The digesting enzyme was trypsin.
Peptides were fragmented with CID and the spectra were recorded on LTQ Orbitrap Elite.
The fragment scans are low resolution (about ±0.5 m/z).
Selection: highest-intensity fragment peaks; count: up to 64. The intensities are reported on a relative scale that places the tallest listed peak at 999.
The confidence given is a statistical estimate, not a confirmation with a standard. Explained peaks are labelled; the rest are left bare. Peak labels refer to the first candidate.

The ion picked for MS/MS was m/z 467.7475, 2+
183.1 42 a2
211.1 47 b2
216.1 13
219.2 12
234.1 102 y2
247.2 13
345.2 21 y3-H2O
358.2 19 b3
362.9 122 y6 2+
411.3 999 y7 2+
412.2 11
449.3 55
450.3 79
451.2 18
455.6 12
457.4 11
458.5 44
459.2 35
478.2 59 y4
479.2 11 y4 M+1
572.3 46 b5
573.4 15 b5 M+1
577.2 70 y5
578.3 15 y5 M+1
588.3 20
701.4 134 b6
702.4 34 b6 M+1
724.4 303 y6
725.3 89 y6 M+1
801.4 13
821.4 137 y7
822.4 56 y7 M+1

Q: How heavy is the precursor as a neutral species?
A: Neutral mass = 2 × (m/z − 1.00728) = 933.480 Da.

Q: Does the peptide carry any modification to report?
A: No.

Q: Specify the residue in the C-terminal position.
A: Residue: lysine (K).

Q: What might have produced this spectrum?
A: LPFVDESK
Estimated confidence: firm, 99%

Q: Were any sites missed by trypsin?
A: No missed cleavages.

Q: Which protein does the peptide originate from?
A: Ferrous iron transport protein B (feoB1, A0AAX3GWW5), residues 171 to 178 (not unique: other genes encoding it, 2).

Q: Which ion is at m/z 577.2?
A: At m/z 577.2: y5, corresponding to the last 5 residues (VDESK), charge 1+.